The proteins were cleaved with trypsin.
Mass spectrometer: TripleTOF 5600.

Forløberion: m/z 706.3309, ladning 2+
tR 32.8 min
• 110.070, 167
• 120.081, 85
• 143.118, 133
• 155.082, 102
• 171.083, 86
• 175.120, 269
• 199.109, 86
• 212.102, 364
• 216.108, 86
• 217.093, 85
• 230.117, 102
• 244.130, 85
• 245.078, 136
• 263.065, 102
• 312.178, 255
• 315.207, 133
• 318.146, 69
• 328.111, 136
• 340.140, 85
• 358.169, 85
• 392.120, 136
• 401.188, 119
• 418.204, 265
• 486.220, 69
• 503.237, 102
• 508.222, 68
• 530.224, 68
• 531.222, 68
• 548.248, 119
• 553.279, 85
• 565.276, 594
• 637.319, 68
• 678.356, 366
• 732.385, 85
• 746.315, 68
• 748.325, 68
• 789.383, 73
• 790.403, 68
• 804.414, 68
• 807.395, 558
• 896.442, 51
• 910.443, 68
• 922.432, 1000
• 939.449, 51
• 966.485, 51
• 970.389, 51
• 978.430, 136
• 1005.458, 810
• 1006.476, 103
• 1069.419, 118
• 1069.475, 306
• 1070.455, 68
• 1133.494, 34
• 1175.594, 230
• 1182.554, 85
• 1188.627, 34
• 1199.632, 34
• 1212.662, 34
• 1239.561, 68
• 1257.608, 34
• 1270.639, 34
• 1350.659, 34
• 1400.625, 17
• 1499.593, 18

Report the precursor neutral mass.
1410.647 Da, the result of (m/z minus 1.00728) times 2.

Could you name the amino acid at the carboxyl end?
Arginine, written R.

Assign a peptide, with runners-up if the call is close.
ATGIM[Oxidation]DELFQDR - confident

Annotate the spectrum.
immonium F 120.081
b2-H2O 155.082
y1 175.120
b3-H2O 212.102
b3 230.117
DE internal 245.078
y3-NH3 401.188
y3 418.204
y4-NH3 548.248
y4 565.276
y5 678.356
y6-H2O 789.383
y6 807.395
y7 922.432
y8 1069.475
y9 1182.554
y10 1239.561